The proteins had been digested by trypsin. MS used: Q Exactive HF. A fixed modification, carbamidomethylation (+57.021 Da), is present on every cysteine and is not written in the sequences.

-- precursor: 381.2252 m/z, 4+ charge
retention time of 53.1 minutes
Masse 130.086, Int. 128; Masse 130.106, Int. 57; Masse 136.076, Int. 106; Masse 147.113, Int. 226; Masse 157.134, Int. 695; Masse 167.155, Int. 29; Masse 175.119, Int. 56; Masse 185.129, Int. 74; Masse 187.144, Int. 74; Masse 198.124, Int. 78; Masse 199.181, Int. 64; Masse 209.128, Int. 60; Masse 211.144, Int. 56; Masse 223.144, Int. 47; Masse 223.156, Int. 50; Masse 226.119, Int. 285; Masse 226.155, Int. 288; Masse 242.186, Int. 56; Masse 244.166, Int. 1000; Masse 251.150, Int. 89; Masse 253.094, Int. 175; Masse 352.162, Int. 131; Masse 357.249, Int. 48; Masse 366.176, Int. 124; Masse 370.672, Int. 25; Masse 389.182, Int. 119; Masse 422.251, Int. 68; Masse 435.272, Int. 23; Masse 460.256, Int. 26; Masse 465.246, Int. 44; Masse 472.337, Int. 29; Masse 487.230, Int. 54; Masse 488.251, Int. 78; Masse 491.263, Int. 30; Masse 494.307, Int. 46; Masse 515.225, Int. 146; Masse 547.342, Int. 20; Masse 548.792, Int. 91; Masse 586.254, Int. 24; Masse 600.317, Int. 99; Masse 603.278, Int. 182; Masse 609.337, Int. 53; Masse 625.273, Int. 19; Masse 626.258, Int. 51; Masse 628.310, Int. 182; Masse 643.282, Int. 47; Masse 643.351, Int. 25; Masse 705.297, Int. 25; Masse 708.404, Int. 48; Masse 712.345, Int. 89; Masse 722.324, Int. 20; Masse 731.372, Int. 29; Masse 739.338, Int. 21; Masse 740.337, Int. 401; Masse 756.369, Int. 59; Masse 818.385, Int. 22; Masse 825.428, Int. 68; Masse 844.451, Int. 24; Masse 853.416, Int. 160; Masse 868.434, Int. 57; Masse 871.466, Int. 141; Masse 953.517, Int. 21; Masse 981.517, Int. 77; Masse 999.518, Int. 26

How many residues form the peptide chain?
13 residues long.

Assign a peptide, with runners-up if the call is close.
  AIIKPQYVDHIPK (confidence 0.99)

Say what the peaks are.
130.086 -> y1-NH3; 136.076 -> Y immonium; 147.113 -> y1; 157.134 -> a2; 185.129 -> b2; 198.124 -> int PQ-CO; 211.144 -> int IP; 223.156 -> int HI-CO; 226.119 -> int PQ; 226.155 -> y2-H2O; 242.186 -> int IK; 244.166 -> y2; 251.150 -> int HI; 253.094 -> int DH; 352.162 -> int VDH; 357.249 -> y3; 366.176 -> int DHI; 389.182 -> int PQY; 465.246 -> int VDHI; 488.251 -> int PQYV; 491.263 -> y8-H2O^2+; 494.307 -> y4; 515.225 -> int YVDH; 548.792 -> y9^2+; 603.278 -> int PQYVD; 609.337 -> y5; 708.404 -> y6; 740.337 -> int PQYVDH; 871.466 -> y7; 981.517 -> y8-H2O; 999.518 -> y8

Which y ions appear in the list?
y1, y2, y3, y4, y5, y6, y7, y8 and y9.